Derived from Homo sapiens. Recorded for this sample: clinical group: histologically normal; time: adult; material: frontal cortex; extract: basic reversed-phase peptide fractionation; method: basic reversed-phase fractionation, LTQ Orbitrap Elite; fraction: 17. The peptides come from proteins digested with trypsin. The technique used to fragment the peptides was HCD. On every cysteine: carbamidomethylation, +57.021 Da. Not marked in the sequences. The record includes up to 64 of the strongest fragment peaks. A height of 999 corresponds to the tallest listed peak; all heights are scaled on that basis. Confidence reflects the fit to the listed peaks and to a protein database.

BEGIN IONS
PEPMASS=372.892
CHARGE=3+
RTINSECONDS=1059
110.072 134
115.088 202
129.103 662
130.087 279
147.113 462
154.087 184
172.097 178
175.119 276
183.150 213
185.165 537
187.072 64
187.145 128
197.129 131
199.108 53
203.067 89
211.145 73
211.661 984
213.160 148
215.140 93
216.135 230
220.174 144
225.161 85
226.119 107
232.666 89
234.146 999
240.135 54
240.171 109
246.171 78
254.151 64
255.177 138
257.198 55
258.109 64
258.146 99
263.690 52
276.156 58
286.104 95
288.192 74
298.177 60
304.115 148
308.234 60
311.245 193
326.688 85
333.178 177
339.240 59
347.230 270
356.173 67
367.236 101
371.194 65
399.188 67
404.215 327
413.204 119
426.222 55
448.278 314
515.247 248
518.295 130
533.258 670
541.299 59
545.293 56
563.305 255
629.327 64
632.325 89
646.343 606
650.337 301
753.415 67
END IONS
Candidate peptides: {"KKPISDTISK": "secure, 99%"}
Share of listed intensity explained: 39% | Protein match: Formin-2 (FMN2, Q9NZ56) | Residues: 1341-1350 | Protein's organism: Homo sapiens
Annotation:
m/z 129.103: b2^2
m/z 130.087: y1-NH3
m/z 147.113: y1
m/z 216.135: y2-H2O
m/z 234.146: y2
m/z 240.171: b2-NH3
m/z 257.198: b2
m/z 286.104: internal-SDT-H2O
m/z 298.177: internal-PIS
m/z 304.115: internal-SDT
m/z 326.688: b6-NH3^2
m/z 339.240: internal-KPI
m/z 347.230: y3
m/z 413.204: internal-PISD
m/z 448.278: y4
m/z 545.293: y5-H2O
m/z 563.305: y5
m/z 632.325: y6-H2O
m/z 650.337: y6
m/z 753.415: b7-NH3